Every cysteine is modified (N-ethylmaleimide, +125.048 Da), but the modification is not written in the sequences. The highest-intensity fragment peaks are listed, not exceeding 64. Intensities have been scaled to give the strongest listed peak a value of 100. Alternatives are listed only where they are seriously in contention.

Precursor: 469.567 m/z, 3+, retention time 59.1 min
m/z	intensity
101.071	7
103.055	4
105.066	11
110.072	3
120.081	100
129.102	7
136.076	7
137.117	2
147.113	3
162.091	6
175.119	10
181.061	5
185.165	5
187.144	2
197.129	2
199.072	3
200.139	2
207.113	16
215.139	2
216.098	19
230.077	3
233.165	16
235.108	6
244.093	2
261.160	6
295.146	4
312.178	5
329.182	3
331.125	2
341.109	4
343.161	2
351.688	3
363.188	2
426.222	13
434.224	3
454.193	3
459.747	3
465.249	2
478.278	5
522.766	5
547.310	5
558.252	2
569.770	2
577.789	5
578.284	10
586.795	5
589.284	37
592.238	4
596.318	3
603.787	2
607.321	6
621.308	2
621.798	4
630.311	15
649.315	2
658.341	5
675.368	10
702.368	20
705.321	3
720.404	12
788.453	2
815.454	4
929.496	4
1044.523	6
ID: FSQDNLLYNHR
Estimated confidence: 99%
Lower-ranked matches: -
PTMs: none
Bond coverage: 10 of 10
From protein: Serendipity locus protein delta (Sry-delta, P07664)
Protein positions: 288-298
Order not fixed by the main ion series: none
Assignments: Imm-Q (101.071); Imm-H (110.072); Imm-F (120.081); Imm-Y (136.076); y1 (175.119); a2 (207.113); internal SQ (216.098); internal DN (230.077); b2 (235.108); internal QD (244.093); y4^2+ (295.146); y2 (312.178); internal SQD (331.125); internal DNL (343.161); y5^2+ (351.688); y3 (426.222); y7^2+ (465.249); y8^2+ (522.766); y9-H2O^2+ (577.789); y9-NH3^2+ (578.284); y9^2+ (586.795); y4 (589.284); b5 (592.238); y10-H2O^2+ (621.308); y10-NH3^2+ (621.798); y10^2+ (630.311); y5 (702.368); b6 (705.321); y6 (815.454); y7 (929.496); y8 (1044.523)

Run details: Sample species: Drosophila melanogaster. Sample conditions: strain: S2R+; material: cells; silac mix: Hakai knockdown (heavy) vs lacZ control knockdown (light), forward. The enzyme used for digestion was trypsin. Peptides were fragmented with HCD and the spectra were recorded on Q Exactive Plus.